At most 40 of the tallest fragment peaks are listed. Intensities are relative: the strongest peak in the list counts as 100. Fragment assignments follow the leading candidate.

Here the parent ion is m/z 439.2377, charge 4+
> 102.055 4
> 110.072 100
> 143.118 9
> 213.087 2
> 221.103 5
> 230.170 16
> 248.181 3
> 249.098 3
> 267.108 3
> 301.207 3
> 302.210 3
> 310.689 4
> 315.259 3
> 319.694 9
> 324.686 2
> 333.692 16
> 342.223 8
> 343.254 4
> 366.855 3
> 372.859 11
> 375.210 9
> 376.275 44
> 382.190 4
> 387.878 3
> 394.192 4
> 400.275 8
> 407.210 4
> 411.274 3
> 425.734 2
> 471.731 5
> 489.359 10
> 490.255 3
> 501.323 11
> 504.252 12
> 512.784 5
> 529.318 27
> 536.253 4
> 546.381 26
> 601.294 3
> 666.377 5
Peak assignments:
y1 376.275
y2 489.359
y3 546.381
y4++ 342.223
b1 343.254
b2 400.275
b3 529.318
b4 666.377
b4++ 333.692
b5++ 407.210
b6++ 471.731
b7++ 536.253
b4-H2O++ 324.686
a1 315.259
a3 501.323
int. EH-H2O 249.098
int. EH 267.108
imm. E 102.055
imm. H 110.072
whole tag 230.170
Suggested sequence: (tmt)-IGEHM(ox)EEHGIK(tmt)
Confidence: 99%
Alternatives: none found
Mods: a TMT 6/10/11-plex tag on the N-terminus, oxidation on M5 and a TMT 6/10/11-plex tag on K11 | Chemical formula: C70[13C]8H126N18[15N]2O23S | Theoretical neutral mass: 1752.9234 Da | Precursor mass error: -1.0 ppm | Cleavages seen: 10 of 10 | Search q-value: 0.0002 | From protein: Thioredoxin reductase 1, cytoplasmic (Txnrd1, Q9JMH6) | Position in protein: 350-360 | Organism: Mus musculus | Measured neutral mass: 1752.922 Da

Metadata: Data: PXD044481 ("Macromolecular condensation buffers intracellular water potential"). Sample organism: Mus musculus. Recorded for this sample: material: primary lung fibroblasts; tmt channels: control, hypoosmotic, hyperosmotic, low temperature, high temperature (duplicates) mixed in one run. Digestion: trypsin. How were the spectra acquired? On Q Exactive, using HCD.